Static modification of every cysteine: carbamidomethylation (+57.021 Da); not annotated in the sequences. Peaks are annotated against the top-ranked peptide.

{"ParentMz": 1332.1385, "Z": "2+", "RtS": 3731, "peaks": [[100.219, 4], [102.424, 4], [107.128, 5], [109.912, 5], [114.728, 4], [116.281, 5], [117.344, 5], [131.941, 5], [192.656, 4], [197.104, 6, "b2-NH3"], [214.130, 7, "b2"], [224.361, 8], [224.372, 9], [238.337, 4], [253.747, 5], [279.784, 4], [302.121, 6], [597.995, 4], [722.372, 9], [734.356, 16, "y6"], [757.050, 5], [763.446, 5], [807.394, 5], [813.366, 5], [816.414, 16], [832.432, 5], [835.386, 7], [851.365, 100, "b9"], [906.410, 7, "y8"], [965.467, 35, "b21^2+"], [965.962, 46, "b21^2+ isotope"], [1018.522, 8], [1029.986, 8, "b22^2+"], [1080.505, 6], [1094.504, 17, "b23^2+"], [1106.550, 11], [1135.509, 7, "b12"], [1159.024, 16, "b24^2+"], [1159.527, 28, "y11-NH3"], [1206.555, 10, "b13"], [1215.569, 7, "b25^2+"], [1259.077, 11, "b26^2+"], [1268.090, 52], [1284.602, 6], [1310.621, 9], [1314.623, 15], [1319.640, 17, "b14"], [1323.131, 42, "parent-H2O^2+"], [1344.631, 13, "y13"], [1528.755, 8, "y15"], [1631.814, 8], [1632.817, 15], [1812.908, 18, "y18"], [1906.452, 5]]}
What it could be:
- GRGGSTGYDNAVALPAGGRGDEEELSK [90%]
Mods: none
Calculated monoisotopic mass: 2662.2583 Da
Error: +1.6 ppm
Intensity explained: 60%
Cleavages seen: 12 of 26
Precursor neutral mass: 2662.262 Da
Stretches of unproven order: G1-R2, G3-D9, N10-V12, P15-R19, G20-D21

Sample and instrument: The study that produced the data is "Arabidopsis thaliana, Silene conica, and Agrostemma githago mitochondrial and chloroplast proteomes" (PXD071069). The study asks how loss of mitochondrial tRNA and ribosomal protein genes has reshaped the mitochondrial translation machinery, by comparing proteomes of purified mitochondria, purified chloroplasts and total leaf tissue across flowering plants with different mitochondrial gene content. Two biological replicates were taken per species and sample type. This subset holds the Arabidopsis thaliana purified chloroplast replicates. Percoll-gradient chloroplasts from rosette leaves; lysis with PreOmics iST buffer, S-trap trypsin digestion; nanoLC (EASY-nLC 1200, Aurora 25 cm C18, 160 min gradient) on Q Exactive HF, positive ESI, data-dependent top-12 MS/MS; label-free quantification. Experimental condition: organism: Arabidopsis thaliana; strain: Col-0; material: purified chloroplasts from rosette leaves; time: about 9 weeks after sowing; medium: potting mix, short day (10 h light); extract: PreOmics iST lysis, S-trap tryptic digest. Digestion protease: trypsin. Fragmentation: HCD; instrument: Q Exactive HF.